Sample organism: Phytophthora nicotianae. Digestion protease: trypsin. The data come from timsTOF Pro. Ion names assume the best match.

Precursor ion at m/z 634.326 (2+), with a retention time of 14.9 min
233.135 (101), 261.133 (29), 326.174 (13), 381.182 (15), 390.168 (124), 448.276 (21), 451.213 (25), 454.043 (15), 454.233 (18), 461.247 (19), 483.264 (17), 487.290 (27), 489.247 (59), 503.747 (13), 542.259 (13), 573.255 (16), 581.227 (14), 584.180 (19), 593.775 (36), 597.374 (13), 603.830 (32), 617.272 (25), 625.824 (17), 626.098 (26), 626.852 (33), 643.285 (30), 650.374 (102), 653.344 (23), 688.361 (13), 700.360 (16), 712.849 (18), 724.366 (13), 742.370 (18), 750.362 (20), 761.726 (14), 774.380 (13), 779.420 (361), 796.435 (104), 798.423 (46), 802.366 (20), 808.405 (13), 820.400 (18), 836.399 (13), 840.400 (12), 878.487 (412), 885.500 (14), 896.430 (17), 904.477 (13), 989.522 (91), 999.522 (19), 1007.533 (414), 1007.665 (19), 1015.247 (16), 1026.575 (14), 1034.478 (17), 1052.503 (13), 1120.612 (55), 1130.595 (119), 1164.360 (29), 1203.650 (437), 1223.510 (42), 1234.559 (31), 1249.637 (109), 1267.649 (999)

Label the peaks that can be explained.
ion	m/z
y4+	448.276
y6+	650.374
y7+	779.420
y8+	878.487
y9+	1007.533
y10+	1120.612
b3+	390.168
b4+	489.247
y9-H2O+	989.522
b3-CH4SO+	326.174
b7-H2O+	802.366
a2+	233.135
a4+	461.247
prec-NH3++	625.824
prec+	1267.649

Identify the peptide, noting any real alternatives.
M(+15.99)IEVETTTVTK
Assignment confidence: confident
Other candidates: none

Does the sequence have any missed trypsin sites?
Missed cleavages: none.

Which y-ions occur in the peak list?
y4, y6, y7, y8, y9 and y10.

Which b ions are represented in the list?
b3 and b4.